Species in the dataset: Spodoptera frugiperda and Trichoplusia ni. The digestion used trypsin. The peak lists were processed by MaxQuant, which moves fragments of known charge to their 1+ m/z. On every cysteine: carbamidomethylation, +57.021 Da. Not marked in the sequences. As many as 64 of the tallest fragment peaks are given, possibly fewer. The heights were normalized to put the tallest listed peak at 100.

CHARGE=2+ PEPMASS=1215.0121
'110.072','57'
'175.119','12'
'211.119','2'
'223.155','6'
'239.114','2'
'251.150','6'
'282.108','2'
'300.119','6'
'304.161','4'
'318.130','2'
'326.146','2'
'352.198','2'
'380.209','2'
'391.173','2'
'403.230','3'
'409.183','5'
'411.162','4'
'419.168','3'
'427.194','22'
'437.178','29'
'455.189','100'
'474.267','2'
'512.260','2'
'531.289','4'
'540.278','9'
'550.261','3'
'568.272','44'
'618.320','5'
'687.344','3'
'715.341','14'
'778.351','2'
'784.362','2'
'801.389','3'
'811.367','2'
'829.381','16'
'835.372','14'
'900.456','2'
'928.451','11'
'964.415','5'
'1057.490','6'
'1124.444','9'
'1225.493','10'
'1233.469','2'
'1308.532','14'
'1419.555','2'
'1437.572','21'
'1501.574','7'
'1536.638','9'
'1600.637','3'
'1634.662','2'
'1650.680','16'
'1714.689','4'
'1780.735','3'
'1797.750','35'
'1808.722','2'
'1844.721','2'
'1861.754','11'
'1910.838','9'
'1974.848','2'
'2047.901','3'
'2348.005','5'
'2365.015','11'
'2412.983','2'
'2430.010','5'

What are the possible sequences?
(+42.01)-SSTHIFNVEM(+15.99)TCEGCSGAVER [near certain, 99%]

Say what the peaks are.
110.072 (immonium H) | 175.119 (y1) | 211.119 (internal TH-28) | 223.155 (internal HI-28) | 239.114 (internal TH) | 251.150 (internal HI) | 300.119 (b3-18) | 304.161 (y2) | 318.130 (b3) | 326.146 (internal STH) | 352.198 (internal THI) | 403.230 (y3) | 427.194 (a4) | 437.178 (b4-18) | 455.189 (b4) | 474.267 (y4) | 512.260 (internal HIFN) | 531.289 (y5) | 540.278 (a5) | 550.261 (b5-18) | 568.272 (b5) | 618.320 (y6) | 687.344 (a6) | 715.341 (b6) | 778.351 (y7) | 801.389 (a7) | 811.367 (b7-18) | 829.381 (b7) | 835.372 (y8) | 900.456 (a8) | 928.451 (b8) | 964.415 (y9) | 1057.490 (b9) | 1124.444 (y10) | 1225.493 (y11) | 1308.532 (y12-64) | 1437.572 (y13-64) | 1501.574 (y13) | 1536.638 (y14-64) | 1600.637 (y14) | 1650.680 (y15-64) | 1714.689 (y15) | 1797.750 (y16-64) | 1844.721 (y16-17) | 1861.754 (y16) | 1910.838 (y17-64) | 1974.848 (y17) | 2047.901 (y18-64)